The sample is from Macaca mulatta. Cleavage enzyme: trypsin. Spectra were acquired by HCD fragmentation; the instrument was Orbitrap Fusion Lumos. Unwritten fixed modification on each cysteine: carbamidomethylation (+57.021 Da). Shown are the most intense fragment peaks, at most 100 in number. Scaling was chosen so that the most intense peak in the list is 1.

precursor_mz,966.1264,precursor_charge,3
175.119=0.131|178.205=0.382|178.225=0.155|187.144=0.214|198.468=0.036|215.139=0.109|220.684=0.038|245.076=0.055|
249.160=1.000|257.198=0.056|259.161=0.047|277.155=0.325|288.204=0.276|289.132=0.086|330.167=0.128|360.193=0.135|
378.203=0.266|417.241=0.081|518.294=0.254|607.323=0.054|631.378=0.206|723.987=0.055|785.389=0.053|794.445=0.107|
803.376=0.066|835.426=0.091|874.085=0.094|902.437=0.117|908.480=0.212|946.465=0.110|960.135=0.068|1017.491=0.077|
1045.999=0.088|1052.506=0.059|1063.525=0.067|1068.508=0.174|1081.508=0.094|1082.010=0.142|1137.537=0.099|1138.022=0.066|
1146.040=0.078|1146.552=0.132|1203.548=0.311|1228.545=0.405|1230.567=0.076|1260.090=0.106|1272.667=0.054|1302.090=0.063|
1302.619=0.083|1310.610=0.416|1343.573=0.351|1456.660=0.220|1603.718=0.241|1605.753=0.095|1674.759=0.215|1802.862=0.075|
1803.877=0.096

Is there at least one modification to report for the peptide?
No modifications to list.

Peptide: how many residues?
Residues: 23.

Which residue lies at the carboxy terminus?
Arginine (R).

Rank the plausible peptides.
YITLDEACKKAFLDCCNYITELR (prob. 0.99)

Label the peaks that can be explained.
175.119 [y1] | 187.144 [int(IT-CO)] | 215.139 [int(IT)] | 245.076 [int(DE)] | 249.160 [a2] | 257.198 [int(KK)] | 277.155 [b2] | 288.204 [y2] | 289.132 [int(CK)] | 330.167 [int(TLD)] | 360.193 [b3-H2O] | 378.203 [b3] | 417.241 [y3] | 518.294 [y4] | 631.378 [y5] | 794.445 [y6] | 908.480 [y7] | 960.135 [parent-H2O^3] | 1045.999 [y16^2] | 1068.508 [y8] | 1081.508 [y17^2] | 1082.010 [y17^2 isotope] | 1137.537 [y18-NH3^2] | 1146.040 [y18^2] | 1146.552 [y18^2 isotope] | 1203.548 [y19^2] | 1228.545 [y9] | 1260.090 [y20^2] | 1302.090 [y21-NH3^2] | 1310.610 [y21^2] | 1343.573 [y10] | 1456.660 [y11] | 1603.718 [y12] | 1674.759 [y13] | 1802.862 [y14] | 1803.877 [y14 isotope]

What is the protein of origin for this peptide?
Complement C3 (C3, H9EXI6), residues 713 to 735 (shared; other genes: 1).

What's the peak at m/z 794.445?
The signal at m/z 794.445 is annotated y6: the last 6 residues (YITELR), charge 1+.

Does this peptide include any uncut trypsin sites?
Total missed: 2 (after K9 and K10).

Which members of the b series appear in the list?
b2 and b3.